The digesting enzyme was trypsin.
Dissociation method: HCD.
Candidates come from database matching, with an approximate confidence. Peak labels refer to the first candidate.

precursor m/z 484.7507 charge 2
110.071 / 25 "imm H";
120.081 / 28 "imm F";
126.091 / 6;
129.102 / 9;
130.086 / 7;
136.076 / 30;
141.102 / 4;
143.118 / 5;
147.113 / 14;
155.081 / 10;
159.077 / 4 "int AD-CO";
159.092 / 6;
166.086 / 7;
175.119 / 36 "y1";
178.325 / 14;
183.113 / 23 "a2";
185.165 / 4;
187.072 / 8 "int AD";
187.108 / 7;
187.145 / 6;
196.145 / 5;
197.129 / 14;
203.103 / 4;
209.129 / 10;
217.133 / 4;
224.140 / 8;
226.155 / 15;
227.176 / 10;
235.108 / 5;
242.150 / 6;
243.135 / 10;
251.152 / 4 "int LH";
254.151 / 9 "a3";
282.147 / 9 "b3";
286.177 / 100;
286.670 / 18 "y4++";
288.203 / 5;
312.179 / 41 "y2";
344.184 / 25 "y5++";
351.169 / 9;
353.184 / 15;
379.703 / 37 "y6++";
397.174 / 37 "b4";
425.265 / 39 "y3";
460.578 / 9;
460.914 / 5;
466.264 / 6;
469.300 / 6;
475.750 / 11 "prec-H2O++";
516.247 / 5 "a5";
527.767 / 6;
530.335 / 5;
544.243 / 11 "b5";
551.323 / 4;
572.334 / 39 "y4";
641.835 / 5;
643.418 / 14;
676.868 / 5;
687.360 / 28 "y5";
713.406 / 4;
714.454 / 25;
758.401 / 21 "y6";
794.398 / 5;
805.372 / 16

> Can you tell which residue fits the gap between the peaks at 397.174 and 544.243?
Gap 147.069: phenylalanine (F), residue mass 147.068.

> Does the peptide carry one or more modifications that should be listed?
Yes. On the peptide: cyclisation to pyroglutamate on the N-terminus.

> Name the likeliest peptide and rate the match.
1. (pyro)-QVADFLHR, 99%